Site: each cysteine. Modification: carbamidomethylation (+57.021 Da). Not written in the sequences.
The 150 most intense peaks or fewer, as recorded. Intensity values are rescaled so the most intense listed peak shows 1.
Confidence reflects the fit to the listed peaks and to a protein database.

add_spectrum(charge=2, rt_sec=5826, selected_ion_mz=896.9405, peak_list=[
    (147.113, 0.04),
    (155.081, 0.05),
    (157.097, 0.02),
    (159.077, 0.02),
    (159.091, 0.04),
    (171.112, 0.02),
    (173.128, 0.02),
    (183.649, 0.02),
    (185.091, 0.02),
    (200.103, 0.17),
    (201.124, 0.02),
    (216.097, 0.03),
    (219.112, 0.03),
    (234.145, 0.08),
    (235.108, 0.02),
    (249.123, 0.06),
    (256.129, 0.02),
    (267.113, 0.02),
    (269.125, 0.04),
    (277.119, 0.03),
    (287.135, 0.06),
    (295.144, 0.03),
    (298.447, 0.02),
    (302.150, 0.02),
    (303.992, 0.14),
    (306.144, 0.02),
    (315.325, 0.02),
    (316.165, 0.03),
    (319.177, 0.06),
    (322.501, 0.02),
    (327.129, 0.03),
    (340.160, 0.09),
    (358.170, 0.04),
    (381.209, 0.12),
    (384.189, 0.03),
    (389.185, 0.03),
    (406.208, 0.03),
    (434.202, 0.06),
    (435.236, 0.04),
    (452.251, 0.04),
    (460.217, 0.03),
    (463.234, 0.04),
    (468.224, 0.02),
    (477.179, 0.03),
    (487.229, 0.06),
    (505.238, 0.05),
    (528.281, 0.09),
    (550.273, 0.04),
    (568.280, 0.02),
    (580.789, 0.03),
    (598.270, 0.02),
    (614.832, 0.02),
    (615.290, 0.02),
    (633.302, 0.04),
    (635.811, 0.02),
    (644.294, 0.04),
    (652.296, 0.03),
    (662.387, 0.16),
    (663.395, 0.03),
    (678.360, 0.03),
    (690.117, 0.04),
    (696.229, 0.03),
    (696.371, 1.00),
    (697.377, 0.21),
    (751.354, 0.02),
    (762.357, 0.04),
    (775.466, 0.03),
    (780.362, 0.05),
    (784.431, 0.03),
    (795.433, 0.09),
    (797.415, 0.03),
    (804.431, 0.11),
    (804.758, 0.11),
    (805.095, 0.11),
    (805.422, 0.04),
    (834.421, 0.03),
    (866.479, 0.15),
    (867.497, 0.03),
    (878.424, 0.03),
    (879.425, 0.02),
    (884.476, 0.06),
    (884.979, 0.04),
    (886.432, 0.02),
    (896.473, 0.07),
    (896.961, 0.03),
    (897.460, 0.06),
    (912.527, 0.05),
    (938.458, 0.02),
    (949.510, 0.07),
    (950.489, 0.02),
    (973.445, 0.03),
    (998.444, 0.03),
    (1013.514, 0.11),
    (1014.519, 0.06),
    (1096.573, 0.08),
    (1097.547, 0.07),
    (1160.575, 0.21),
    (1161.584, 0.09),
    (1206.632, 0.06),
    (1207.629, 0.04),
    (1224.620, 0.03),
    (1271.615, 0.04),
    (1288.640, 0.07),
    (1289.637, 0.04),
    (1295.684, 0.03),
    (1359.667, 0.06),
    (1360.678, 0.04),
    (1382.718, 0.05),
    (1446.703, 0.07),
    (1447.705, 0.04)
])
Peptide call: GAAFSAQFM[+15.9949]AVPAFFSK
How sure: confident, 99%
Lower-ranked matches: nothing close
Modifications: oxidation on M9 | Monoisotopic mass: 1791.8654 Da | Matched intensity: 57% | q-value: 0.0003
Matched peaks: 147.113 [y1], 159.077 [SA internal], 171.112 [AV internal], 200.103 [b3], 219.112 [AF internal], 234.145 [y2], 235.108 [FS internal], 269.125 [SAQ-H2O internal], 287.135 [SAQ internal], 295.144 [FF internal], 306.144 [AFS internal], 316.165 [PAF internal], 381.209 [y3], 406.208 [a5], 434.202 [b5], 463.234 [PAFF internal], 487.229 [b6-H2O], 505.238 [b6], 528.281 [y4], 580.789 [y10 2+], 615.290 [b7-H2O], 633.302 [b7], 635.811 [y11-H2O 2+], 678.360 [y6-H2O], 696.371 [y6], 697.377 [y6 M+1], 762.357 [b8-H2O], 780.362 [b8], 795.433 [y7], 866.479 [y8], 949.510 [y9-CH4SO], 998.444 [b10], 1013.514 [y9], 1014.519 [y9 M+1], 1160.575 [y10], 1161.584 [y10 M+1], 1271.615 [y11-NH3], 1288.640 [y11], 1289.637 [y11 M+1], 1295.684 [y12-CH4SO], 1359.667 [y12], 1360.678 [y12 M+1], 1446.703 [y13], 1447.705 [y13 M+1]

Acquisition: Taxon: Danio rerio. Proteolysis: trypsin. For these measurements the instrument was Q Exactive HF and fragmentation was done by HCD.